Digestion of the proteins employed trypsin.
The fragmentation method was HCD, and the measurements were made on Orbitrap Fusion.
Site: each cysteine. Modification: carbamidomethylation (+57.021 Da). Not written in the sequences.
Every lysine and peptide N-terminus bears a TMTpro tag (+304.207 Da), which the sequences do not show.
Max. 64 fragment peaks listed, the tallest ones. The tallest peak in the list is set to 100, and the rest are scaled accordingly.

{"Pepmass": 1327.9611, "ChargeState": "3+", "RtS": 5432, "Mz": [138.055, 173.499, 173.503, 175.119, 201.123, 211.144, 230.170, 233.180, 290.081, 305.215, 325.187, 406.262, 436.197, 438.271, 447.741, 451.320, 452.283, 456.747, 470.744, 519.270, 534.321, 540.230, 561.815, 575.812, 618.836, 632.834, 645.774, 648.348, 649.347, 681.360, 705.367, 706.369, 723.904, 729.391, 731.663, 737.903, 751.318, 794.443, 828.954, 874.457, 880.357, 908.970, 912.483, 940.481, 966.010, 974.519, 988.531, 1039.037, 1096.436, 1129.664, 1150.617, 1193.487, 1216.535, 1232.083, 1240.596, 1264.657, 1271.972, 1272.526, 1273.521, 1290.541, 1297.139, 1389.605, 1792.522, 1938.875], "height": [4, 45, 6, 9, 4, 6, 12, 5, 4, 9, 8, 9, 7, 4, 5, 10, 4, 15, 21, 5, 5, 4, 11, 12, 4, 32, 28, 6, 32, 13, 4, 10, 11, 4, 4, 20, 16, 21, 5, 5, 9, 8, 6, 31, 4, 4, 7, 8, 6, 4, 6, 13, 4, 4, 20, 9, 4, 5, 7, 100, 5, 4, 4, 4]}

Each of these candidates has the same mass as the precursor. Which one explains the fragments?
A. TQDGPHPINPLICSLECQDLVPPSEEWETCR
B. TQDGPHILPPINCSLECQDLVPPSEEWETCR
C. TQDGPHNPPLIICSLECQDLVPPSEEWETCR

Answer: A
Totals of matched b and y ions: 28 for A, 21 for B and 23 for C.

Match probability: 99%
Assignments:
* 175.119 = y(1) +R
* 436.197 = y(3) +TC
* 751.318 = y(5) +WE
* 880.357 = y(6) +E
* 1096.436 = y(8) +SE
* 1193.487 = y(9) +P
* 1290.541 = y(10) +P
* 645.774 = y(10)++
* 1389.605 = y(11) +V
* 406.262 = b(1) +T
* 534.321 = b(2) +Q
* 649.347 = b(3) +D
* 706.369 = b(4) +G
* 940.481 = b(6) +PH
* 470.744 = b(6)++
* 519.270 = b(7)++ +P
* 1150.617 = b(8) +I
* 575.812 = b(8)++
* 1264.657 = b(9) +N
* 632.834 = b(9)++
* 681.360 = b(10)++ +P
* 737.903 = b(11)++ +L
* 794.443 = b(12)++ +I
* 874.457 = b(13)++ +C
* 974.519 = b(15)++ +SL
* 1039.037 = b(16)++ +E
* 1240.596 = b(19)++ +CQD
* 1297.139 = b(20)++ +L
* 1272.526 = y(10)-H2O
* 1273.521 = y(10)-NH3
* 729.391 = b(11)-NH3++
* 908.970 = b(14)-H2O++
* 966.010 = b(15)-NH3++
* 1232.083 = b(19)-NH3++
* 912.483 = a(6)
* 201.123 = int SL
* 211.144 = int PI
* 290.081 = int EC
* 325.187 = int PIN
* 438.271 = int INPL
* 540.230 = int PPSEE
* 305.215 = intact tag